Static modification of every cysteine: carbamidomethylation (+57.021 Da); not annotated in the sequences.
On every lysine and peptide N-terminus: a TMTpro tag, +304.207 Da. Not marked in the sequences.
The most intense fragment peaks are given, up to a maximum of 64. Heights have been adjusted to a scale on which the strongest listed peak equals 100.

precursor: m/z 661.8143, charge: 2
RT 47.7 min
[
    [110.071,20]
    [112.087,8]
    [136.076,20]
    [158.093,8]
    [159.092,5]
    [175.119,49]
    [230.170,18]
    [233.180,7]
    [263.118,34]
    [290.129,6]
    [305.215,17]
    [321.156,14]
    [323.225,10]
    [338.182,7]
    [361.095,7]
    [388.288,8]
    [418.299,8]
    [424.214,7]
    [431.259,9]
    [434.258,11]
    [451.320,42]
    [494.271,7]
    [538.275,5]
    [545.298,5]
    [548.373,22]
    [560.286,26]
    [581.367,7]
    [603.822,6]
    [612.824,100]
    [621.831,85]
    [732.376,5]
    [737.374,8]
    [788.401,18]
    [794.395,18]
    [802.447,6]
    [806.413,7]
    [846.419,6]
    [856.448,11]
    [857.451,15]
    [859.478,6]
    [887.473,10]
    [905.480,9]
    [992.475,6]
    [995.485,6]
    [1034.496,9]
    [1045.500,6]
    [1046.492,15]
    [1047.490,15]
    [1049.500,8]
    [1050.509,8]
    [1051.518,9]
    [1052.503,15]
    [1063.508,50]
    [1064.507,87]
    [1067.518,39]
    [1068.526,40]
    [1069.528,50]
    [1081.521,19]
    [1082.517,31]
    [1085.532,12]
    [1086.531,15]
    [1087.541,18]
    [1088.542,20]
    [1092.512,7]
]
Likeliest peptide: GS(+79.97)GGWGVYR
Match confidence: high, 99%
Elemental formula: C50[13C]7H85N14[15N]2O18P
Theoretical neutral mass: 1321.6141 Da
Precursor mass error: -0.0 ppm
Matched intensity: 26%
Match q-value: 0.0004
Protein: Rho guanine nucleotide exchange factor 17 (ARHGEF17, Q96PE2)
Location: 409-417
Neutral mass: 1321.614 Da
Peak annotations:
R-NH3 immonium: 112.087
Y immonium: 136.076
y1-NH3: 158.093
W immonium: 159.092
y1: 175.119
whole tag: 305.215
y2-NH3: 321.156
y2: 338.182
b2-H3PO4: 431.259
y4: 494.271
b4-H3PO4: 545.298
p-H3PO4(2+): 612.824
y6: 737.374
b6-H3PO4: 788.401
y7: 794.395
b7-H3PO4: 887.473

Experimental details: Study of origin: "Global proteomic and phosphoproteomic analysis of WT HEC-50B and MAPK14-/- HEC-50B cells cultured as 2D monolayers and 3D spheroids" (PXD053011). Sample origin: Homo sapiens. Conditions of this sample: strain: HEC-50B; material: cells; time: 12 days culture; extract: phosphopeptides (Fe-NTA enrichment); mixed conditions: wild type and MAPK14 knockout, 2D monolayer and 3D spheroid; fraction: 2. The protein sample was treated with trypsin for digestion. Spectra from Orbitrap Exploris 480, fragmentation method HCD.